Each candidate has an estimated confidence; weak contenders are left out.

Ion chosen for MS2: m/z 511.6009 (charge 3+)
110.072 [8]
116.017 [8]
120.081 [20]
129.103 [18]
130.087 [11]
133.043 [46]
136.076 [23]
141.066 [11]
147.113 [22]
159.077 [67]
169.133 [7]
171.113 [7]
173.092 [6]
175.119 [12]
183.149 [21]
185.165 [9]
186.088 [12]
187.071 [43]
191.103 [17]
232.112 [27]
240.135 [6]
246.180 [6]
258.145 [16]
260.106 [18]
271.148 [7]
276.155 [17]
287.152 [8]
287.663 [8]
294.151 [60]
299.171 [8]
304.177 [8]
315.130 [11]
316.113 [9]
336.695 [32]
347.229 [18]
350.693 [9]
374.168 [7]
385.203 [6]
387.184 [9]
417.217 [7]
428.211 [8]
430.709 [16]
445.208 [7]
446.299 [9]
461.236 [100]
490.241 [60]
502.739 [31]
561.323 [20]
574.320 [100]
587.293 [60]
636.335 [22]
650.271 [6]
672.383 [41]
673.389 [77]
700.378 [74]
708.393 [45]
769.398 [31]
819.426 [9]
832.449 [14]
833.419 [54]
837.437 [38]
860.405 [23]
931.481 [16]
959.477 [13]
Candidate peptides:
#1 FRGEPIC(+57.02)VIGQEK	99%
Mods: carbamidomethylation on C7
Molecular formula: C67H109N19O20S
Theoretical neutral mass: 1531.7817 Da
Precursor mass error: -0.5 ppm
Share of listed intensity explained: 64%
Bond coverage: 9 of 12
Protein match: Acetyl-coenzyme A carboxylase carboxyl transferase subunit alpha (accA, A0ABX6EEH4)
Location: 105-117
Neutral mass: 1531.781 Da
Residues the ladder does not order: F1-R2, G3-E4, G10-Q11
Ion assignments: y5 at 574.320, y4 at 461.236, y6 at 673.389, b6 at 700.378, b4 at 490.241, b5 2+ at 294.151, b5 at 587.293, y7 at 833.419, immonium C(cam) at 133.043, a6 at 672.383, int. C(+57.02)V-CO at 232.112, b7 at 860.405, y1 at 147.113, immonium F at 120.081, int. C(+57.02)V at 260.106, y1-H2O at 129.103, y2 at 276.155, y2-H2O at 258.145, a8 at 931.481, b7 2+ at 430.709, b8 at 959.477, int. GQ at 186.088, y1-NH3 at 130.087, int. GQE at 315.130, b6 2+ at 350.693, y3-NH3 at 387.184, b2-NH3 at 287.152, int. IGQ at 299.171, int. IGQE at 428.211, b2 at 304.177, y5 2+ at 287.663, y7 2+ at 417.217, int. IG at 171.113
Likely also present: DAEFDVTVK (2+, m/z 512.25): b2 at 187.071, y2 at 246.180, b3 at 316.113, y3 at 347.229, y4 at 446.299, y5 at 561.323, y6 at 708.393, y7 at 837.437

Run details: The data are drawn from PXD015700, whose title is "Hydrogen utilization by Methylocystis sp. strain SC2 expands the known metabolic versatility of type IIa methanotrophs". Source species: Methylocystis hydrogenophila. Sample details: strain: SC2; material: cells. The proteins underwent trypsin digestion. Acquisition instrument: Q Exactive.